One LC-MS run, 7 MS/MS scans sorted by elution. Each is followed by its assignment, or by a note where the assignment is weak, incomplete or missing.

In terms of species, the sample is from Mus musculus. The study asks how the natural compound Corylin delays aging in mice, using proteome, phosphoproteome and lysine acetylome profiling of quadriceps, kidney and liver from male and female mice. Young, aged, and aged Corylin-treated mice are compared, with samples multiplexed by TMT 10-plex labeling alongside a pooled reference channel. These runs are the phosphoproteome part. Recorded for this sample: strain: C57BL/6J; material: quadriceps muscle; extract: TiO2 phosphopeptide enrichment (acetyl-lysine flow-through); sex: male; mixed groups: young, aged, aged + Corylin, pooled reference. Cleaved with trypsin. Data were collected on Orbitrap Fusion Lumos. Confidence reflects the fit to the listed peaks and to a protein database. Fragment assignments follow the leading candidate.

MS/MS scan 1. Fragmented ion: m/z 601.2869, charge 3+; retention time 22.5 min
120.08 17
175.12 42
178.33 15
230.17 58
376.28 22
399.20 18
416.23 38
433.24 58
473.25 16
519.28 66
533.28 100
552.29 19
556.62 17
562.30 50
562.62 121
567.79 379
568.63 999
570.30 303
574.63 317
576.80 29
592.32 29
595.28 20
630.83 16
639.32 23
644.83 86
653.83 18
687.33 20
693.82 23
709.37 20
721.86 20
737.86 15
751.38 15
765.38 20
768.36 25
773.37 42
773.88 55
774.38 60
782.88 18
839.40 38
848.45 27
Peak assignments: {"175.12": "y1", "416.23": "y4", "473.25": "y5", "570.30": "y6", "562.30": "b4", "709.37": "b5", "433.24": "b6^2+", "533.28": "b8^2+", "693.82": "b11^2+", "399.20": "y4-NH3", "552.29": "y6-H2O", "639.32": "y7-H3PO4", "768.36": "y8-H3PO4", "839.40": "y9-H3PO4", "687.33": "y14-H3PO4^2+", "848.45": "b6-NH3", "567.79": "b9-H3PO4^2+", "644.83": "b11-H3PO4^2+", "721.86": "b13-H3PO4^2+", "765.38": "b14-H3PO4^2+", "568.63": "parent-H3PO4^3+", "595.28": "parent-H2O^3+", "120.08": "imm F", "230.17": "tag ion"}
Interpretation: [+229.1629]-TSSGFRAES[+79.9663]PGPGSR 0.99

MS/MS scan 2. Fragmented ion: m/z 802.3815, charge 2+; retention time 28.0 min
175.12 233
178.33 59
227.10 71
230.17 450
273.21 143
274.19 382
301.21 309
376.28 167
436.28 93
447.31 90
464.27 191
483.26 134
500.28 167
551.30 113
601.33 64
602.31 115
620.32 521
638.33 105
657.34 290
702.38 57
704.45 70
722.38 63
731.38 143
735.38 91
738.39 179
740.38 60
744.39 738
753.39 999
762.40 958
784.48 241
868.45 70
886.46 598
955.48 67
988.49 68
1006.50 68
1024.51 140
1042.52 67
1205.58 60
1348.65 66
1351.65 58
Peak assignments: {"175.12": "y1", "274.19": "y2", "500.28": "y4", "601.33": "y5", "702.38": "y6", "886.46": "y8", "301.21": "b1", "464.27": "b2", "551.30": "b3", "483.26": "y4-NH3", "868.45": "y8-H2O", "955.48": "y9-H3PO4", "1042.52": "y10-H3PO4", "1205.58": "y11-H3PO4", "620.32": "b4-H3PO4", "1006.50": "b8-H3PO4", "273.21": "a1", "436.28": "a2", "753.39": "parent-H3PO4^2+", "227.10": "int. PE", "230.17": "tag ion"}
Interpretation: [+229.1629]-AYSS[+79.9663]PSTTPEVR 0.90; else [+229.1629]-AYSSPS[+79.9663]TTPEVR 0.10

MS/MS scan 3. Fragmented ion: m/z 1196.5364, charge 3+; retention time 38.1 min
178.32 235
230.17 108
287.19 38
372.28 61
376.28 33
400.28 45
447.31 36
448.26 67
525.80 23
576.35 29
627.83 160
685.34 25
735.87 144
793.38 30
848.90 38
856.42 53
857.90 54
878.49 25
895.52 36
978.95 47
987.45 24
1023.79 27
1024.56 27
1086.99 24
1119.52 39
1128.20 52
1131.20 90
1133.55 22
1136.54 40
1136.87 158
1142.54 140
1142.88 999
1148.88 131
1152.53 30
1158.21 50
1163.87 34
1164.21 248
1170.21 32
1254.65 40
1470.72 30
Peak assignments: {"376.28": "y1", "447.31": "y2", "576.35": "y3", "895.52": "y5", "448.26": "y5^2+", "1024.56": "y6", "1254.65": "y8", "627.83": "y8^2+", "685.34": "y9^2+", "1470.72": "y10", "735.87": "y10^2+", "793.38": "y11^2+", "857.90": "y12^2+", "287.19": "b1", "400.28": "b2", "878.49": "y5-NH3", "848.90": "y12-H2O^2+", "372.28": "a2", "1163.87": "parent-H3PO4^3+", "230.17": "tag ion"}
Interpretation: [+229.1629]-GLM[+15.9949]AGGRPEGQY[+79.9663]SEDEDTDTEEYREAK[+229.1629] 0.70; else [+229.1629]-GLM[+15.9949]AGGRPEGQYS[+79.9663]EDEDTDTEEYREAK[+229.1629] 0.20

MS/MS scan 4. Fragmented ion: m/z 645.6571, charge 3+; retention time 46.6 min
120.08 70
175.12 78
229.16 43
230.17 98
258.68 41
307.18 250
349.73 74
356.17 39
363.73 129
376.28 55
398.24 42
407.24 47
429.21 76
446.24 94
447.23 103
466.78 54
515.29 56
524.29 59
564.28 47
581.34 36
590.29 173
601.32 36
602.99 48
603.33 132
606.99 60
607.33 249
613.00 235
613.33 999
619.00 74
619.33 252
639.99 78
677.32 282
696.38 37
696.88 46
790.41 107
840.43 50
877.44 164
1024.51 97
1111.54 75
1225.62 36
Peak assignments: {"175.12": "y1", "446.24": "y4", "590.29": "y6", "677.32": "y7", "790.41": "y8", "877.44": "y9", "1024.51": "y10", "1111.54": "y11", "229.16": "b2^2+", "356.17": "b4^2+", "429.21": "y4-NH3", "307.18": "b4-H3PO4^2+", "363.73": "b5-H3PO4^2+", "407.24": "b6-H3PO4^2+", "447.23": "b6-H2O^2+", "524.29": "b8-H3PO4^2+", "564.28": "b8-H2O^2+", "696.38": "b12-H3PO4^2+", "613.00": "parent-H3PO4^3+", "639.99": "parent-NH3^3+", "120.08": "imm F", "230.17": "tag ion", "696.88": "b12-H3PO4^2+ isotope"}
Interpretation: [+229.1629]-ARSS[+79.9663]LSFSLSGSPSSR 0.70; else [+229.1629]-ARS[+79.9663]SLSFSLSGSPSSR 0.30

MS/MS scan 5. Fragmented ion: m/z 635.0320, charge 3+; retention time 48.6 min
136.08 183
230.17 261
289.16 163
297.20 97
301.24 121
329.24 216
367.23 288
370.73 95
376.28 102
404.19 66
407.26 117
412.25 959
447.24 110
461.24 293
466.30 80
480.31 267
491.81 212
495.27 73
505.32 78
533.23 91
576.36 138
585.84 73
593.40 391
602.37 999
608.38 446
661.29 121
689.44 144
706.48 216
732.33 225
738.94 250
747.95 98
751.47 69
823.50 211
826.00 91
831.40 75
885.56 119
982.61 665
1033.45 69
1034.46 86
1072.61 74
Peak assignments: {"376.28": "y1", "505.32": "y2", "576.36": "y3", "689.44": "y4", "885.56": "y6", "982.61": "y7", "491.81": "y7^2+", "329.24": "b1", "370.73": "b5^2+", "461.24": "b6^2+", "738.94": "y12-H3PO4^2+", "823.50": "b6-H3PO4", "412.25": "b6-H3PO4^2+", "301.24": "a1", "602.37": "parent-H3PO4^3+", "230.17": "tag ion"}
Interpretation: [+229.1629]-VPSART[+79.9663]PPVLAEK[+229.1629] 0.98
Probably co-isolated: [+229.1629]-HILIYSDVAQEDGGR [z=3] - y3 289.16, y4 404.19, b2 480.31, y5 533.23, b3 593.40, y6 661.29, b4 706.48, y7 732.33, y8 831.40, y10 1033.45

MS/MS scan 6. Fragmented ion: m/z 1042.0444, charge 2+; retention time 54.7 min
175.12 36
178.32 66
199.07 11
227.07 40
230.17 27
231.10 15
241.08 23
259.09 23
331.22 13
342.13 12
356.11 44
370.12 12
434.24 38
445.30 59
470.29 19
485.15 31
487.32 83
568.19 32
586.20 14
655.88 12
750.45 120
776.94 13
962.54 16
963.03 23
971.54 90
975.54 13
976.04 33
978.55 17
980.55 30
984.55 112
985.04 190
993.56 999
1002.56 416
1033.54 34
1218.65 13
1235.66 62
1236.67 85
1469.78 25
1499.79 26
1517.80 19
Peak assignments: {"175.12": "y1", "434.24": "y4", "1235.66": "y11", "331.22": "b1", "487.32": "b2", "470.29": "b2-NH3", "750.45": "b5-H3PO4", "230.17": "tag ion", "1236.67": "y11 isotope"}
Interpretation: [+229.1629]-TRPPS[+79.9663]PTFITIESTAR 0.90

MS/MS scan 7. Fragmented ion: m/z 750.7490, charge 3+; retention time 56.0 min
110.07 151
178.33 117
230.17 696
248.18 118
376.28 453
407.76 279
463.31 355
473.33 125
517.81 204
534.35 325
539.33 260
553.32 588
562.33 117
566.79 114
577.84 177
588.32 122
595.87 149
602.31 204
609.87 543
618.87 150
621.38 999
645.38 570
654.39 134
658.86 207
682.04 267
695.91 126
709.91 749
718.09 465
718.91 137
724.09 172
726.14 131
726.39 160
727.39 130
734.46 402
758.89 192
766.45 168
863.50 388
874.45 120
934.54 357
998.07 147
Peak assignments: {"376.28": "y1", "463.31": "y2", "534.35": "y3", "621.38": "y4", "734.46": "y5", "863.50": "y6", "934.54": "y7", "566.79": "b6^2+", "602.31": "b7^2+", "658.86": "b8^2+", "758.89": "b10^2+", "407.76": "b4-H3PO4^2+", "517.81": "b6-H3PO4^2+", "553.32": "b7-H3PO4^2+", "609.87": "b8-H3PO4^2+", "645.38": "b9-H3PO4^2+", "709.91": "b10-H3PO4^2+", "766.45": "b11-H3PO4^2+", "718.09": "parent-H3PO4^3+", "230.17": "tag ion"}
Interpretation: [+229.1629]-K[+229.1629]TGS[+79.9663]YGALAEISASK[+229.1629] 0.85; else [+229.1629]-K[+229.1629]T[+79.9663]GSYGALAEISASK[+229.1629] 0.10